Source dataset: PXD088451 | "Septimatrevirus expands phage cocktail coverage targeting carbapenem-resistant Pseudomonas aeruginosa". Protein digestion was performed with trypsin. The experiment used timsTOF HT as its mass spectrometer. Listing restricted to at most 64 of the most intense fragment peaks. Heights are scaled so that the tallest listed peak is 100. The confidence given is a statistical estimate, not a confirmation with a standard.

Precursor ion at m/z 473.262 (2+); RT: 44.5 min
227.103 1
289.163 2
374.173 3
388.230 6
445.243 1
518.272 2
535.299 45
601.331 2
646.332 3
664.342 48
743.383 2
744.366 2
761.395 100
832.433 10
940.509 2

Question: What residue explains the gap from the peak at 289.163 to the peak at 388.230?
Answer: Observed 99.067, residue mass 99.068, matched to valine (V).

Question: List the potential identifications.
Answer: IAPEFVNR [0.99]

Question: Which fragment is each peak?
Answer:
227.103 → internal-PE
289.163 → y2
374.173 → internal-PEF
388.230 → y3
518.272 → y4-NH3
535.299 → y4
646.332 → y5-H2O
664.342 → y5
743.383 → y6-H2O
744.366 → y6-NH3
761.395 → y6
832.433 → y7

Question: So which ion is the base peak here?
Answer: m/z 761.395: y6, the last 6 residues (PEFVNR), charge 1+.